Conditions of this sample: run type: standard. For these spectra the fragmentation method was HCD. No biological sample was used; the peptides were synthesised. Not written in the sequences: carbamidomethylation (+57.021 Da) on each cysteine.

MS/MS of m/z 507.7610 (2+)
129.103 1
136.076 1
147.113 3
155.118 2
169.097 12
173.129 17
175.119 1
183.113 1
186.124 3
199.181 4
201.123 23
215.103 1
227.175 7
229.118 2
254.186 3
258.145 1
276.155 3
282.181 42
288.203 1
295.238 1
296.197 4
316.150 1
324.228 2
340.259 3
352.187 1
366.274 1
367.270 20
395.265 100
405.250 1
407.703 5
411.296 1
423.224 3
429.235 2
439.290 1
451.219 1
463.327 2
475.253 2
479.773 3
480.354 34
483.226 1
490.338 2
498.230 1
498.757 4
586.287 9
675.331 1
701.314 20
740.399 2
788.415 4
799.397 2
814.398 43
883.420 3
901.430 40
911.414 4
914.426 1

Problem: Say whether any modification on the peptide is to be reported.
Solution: None to report.

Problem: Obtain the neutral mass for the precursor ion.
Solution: By the relation M = (m/z − 1.00728) × 2, M is 1013.507 Da.

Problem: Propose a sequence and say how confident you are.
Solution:
#1 LSLDYFEK: 0.99

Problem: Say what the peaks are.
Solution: 129.103 (y(1)-H2O), 136.076 (immonium Y), 147.113 (y(1)), 173.129 (a(2)), 183.113 (b(2)-H2O), 201.123 (b(2)), 229.118 (internal LD), 258.145 (y(2)-H2O), 276.155 (y(2)), 296.197 (b(3)-H2O), 316.150 (internal SLD), 407.703 (y(6)++), 423.224 (y(3)), 429.235 (b(4)), 451.219 (y(7)++), 498.757 (precursor-H2O++), 586.287 (y(4)), 701.314 (y(5)), 814.398 (y(6)), 883.420 (y(7)-H2O), 901.430 (y(7))